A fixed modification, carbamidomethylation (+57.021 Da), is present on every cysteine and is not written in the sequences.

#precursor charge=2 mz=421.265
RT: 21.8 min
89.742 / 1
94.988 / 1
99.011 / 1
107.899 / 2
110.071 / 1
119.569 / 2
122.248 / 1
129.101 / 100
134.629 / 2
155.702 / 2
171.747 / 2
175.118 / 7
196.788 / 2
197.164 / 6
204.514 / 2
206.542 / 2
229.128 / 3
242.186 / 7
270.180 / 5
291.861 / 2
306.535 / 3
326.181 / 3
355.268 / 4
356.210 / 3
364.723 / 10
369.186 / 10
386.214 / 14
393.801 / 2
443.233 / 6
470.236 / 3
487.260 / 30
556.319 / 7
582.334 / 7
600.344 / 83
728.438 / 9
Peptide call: IKITPNR, 99%
PTMs: none | Formula: C37H68N12O10 | Calculated mass: 840.5181 Da | Cleavages seen: 5 of 6 | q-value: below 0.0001 | Source protein: Vacuolar membrane protease (Fjoh_0871, A5FLL2) | Taxon: Flavobacterium johnsoniae | Residues whose order the peaks leave open: P5-N6
Marked peaks:
89.742 / 1 ?
94.988 / 1 ?
99.011 / 1 ?
107.899 / 2 ?
110.071 / 1 ?
119.569 / 2 ?
122.248 / 1 ?
129.101 / 100 ?
134.629 / 2 ?
155.702 / 2 ?
171.747 / 2 ?
175.118 / 7 y1
196.788 / 2 ?
197.164 / 6 ?
204.514 / 2 ?
206.542 / 2 ?
229.128 / 3 ?
242.186 / 7 b2
270.180 / 5 ?
291.861 / 2 ?
306.535 / 3 ?
326.181 / 3 ?
355.268 / 4 b3
356.210 / 3 y6-NH3++
364.723 / 10 y6++
369.186 / 10 y3-NH3
386.214 / 14 y3
393.801 / 2 ?
443.233 / 6 ?
470.236 / 3 y4-NH3
487.260 / 30 y4
556.319 / 7 ?
582.334 / 7 y5-H2O
600.344 / 83 y5
728.438 / 9 y6

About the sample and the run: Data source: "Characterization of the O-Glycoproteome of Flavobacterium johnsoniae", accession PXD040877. Sample source (organism): Flavobacterium johnsoniae UW101. Conditions of this sample: strain: UW101; extract: SDS-PAGE gel bands, trypsin digest. Proteolysis: trypsin. MS used: Orbitrap Fusion Lumos.